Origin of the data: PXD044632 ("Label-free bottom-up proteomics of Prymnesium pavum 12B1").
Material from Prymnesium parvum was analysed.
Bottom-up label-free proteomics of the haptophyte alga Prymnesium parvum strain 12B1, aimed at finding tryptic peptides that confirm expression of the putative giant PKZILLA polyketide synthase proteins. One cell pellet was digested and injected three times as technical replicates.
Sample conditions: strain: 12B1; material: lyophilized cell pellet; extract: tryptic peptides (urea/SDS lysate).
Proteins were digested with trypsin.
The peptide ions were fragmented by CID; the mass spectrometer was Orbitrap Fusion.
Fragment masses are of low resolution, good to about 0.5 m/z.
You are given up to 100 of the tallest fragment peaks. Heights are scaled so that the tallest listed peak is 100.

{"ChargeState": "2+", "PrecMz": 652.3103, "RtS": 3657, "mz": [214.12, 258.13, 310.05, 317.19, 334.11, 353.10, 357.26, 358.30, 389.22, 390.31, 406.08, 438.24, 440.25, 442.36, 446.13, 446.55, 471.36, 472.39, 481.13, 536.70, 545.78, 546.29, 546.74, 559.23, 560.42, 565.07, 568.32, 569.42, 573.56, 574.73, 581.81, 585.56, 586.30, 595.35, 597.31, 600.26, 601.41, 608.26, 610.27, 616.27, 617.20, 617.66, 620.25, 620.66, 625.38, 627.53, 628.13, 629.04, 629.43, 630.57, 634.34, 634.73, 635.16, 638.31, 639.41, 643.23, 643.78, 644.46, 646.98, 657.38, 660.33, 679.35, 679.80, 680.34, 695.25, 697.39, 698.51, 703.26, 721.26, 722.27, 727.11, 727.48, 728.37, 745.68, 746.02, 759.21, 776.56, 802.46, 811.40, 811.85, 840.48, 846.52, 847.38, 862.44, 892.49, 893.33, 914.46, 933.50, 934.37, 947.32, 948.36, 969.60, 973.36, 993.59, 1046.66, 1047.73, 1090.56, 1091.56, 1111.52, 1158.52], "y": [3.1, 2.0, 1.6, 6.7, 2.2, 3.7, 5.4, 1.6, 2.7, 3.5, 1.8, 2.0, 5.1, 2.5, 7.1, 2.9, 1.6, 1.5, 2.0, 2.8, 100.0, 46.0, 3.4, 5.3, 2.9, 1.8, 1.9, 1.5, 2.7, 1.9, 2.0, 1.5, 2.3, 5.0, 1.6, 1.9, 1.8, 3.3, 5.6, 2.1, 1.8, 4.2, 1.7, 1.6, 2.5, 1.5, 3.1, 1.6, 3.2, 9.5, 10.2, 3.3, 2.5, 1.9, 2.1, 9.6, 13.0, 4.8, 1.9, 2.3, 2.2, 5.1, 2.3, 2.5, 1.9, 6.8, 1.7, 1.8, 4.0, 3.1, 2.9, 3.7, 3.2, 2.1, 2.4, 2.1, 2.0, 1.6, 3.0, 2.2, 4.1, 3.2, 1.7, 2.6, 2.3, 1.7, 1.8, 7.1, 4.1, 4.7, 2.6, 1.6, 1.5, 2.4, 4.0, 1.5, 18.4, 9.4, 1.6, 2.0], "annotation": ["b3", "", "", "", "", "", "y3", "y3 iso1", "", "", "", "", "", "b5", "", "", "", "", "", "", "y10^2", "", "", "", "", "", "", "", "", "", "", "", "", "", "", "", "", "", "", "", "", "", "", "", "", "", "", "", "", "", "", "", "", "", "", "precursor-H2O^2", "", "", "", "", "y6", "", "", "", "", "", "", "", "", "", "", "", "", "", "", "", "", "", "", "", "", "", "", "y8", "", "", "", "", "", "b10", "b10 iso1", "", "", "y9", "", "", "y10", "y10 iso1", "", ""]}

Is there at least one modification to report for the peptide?
Negative.

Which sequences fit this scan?
1. GGVPMSDSTDPLK: 98%

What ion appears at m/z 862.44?
m/z 862.44 corresponds to y8, i.e. the last 8 residues (SDSTDPLK), charge 1+.

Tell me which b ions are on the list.
b3, b5 and b10.